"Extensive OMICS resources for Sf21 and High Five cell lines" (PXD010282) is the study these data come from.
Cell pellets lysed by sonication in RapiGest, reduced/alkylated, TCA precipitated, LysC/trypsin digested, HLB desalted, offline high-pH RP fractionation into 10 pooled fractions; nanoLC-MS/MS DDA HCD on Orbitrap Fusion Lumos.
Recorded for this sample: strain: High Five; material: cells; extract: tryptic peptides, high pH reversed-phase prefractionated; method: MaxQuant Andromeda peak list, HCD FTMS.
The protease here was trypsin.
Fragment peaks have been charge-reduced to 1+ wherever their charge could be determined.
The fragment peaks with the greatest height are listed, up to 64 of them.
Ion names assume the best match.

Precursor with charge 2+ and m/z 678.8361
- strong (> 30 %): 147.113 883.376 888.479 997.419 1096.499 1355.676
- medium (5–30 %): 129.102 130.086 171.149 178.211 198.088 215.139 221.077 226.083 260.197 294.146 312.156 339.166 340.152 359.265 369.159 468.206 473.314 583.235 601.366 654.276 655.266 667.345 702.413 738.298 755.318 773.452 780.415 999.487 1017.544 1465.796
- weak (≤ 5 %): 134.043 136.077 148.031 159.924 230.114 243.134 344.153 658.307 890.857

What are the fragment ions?
y1+ +K = 147.113 | y2+ +I = 260.197 | y3+ +V = 359.265 | y4+ +N = 473.314 | y5+ +Q = 601.366 | y6+ +T = 702.413 | y7+ +A = 773.452 | y8+ +D = 888.479 | b3+ +[Gln->pyro-Glu]-QDL = 340.152 | b6+ +EDA = 655.266 | y1-H2O+ = 129.102 | y1-NH3+ = 130.086 | b7-H2O+ = 738.298 | a3+ = 312.156

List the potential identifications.
[Gln->pyro-Glu]-QDLEDATQNVIK
Conf.: high
Other possibilities: none found

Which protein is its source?
Probable prefoldin subunit 6 (LOC113505957, A0A7E5WVT9, Trichoplusia ni), residues 67 to 78.

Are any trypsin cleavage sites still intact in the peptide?
The peptide contains none.

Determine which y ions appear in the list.
y1, y2, y3, y4, y5, y6, y7 and y8.